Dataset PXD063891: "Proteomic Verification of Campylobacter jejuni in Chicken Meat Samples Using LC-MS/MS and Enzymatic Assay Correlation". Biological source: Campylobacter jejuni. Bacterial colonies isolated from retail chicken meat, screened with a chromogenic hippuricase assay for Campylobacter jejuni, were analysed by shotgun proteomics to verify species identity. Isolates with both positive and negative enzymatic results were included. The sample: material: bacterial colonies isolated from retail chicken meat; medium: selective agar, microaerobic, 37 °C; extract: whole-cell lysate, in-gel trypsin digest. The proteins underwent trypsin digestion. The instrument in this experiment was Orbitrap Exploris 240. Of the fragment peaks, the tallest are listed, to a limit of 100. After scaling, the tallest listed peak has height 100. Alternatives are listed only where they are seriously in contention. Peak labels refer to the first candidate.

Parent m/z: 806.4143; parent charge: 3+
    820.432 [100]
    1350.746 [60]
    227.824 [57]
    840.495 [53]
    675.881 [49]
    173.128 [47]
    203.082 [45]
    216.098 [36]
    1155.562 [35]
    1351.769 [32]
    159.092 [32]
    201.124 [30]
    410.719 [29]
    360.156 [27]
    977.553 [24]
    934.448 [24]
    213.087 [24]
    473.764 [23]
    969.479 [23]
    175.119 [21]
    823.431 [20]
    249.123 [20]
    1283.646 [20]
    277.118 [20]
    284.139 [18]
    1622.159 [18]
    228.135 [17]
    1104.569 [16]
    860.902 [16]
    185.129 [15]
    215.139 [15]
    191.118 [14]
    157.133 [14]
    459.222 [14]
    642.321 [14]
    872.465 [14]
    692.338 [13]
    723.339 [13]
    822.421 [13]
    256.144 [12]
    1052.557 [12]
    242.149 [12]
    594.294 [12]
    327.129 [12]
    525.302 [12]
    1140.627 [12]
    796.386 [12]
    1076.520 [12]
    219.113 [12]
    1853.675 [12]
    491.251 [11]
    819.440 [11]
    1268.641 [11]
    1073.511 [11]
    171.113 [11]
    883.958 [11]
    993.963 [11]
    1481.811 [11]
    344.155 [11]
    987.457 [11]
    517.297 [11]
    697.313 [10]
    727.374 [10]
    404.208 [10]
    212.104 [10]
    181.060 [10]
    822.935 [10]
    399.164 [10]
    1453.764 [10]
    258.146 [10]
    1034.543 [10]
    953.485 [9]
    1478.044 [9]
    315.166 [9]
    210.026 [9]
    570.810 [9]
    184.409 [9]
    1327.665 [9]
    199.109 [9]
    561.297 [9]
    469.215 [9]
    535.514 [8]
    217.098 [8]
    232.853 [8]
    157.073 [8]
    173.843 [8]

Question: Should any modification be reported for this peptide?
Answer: No modifications to list.

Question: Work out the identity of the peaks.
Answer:
175.119 → y1 +R
840.495 → y8
977.553 → y9 +H
1140.627 → y10 +Y
570.810 → y10^2+
1350.746 → y12 +PI
675.881 → y12^2+
1481.811 → y13 +M
822.935 → y14^2+ +Y
872.465 → y15^2+ +V
201.124 → b2 +SL
315.166 → b3 +N
173.128 → a2
327.129 → internal NPD
360.156 → internal PDF
459.222 → internal PDFV

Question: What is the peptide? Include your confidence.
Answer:
1. SLNPDFVYMPIYHPEAALIAR (prob. 99%)

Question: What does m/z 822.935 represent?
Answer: Ion y14^2+ is the peak at m/z 822.935: the last 14 residues (YMPIYHPEAALIAR), charge 2+.

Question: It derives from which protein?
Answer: ABC transporter substrate-binding protein (FZL57_00600, A0A5Y8XS57), residues 209 to 229 (other genes whose proteins hold it: 26).

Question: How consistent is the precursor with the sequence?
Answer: Error in ppm: -1.6 (calculated m/z 806.4156).

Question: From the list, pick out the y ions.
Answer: y1, y8, y9, y10, y12, y13, y14 and y15.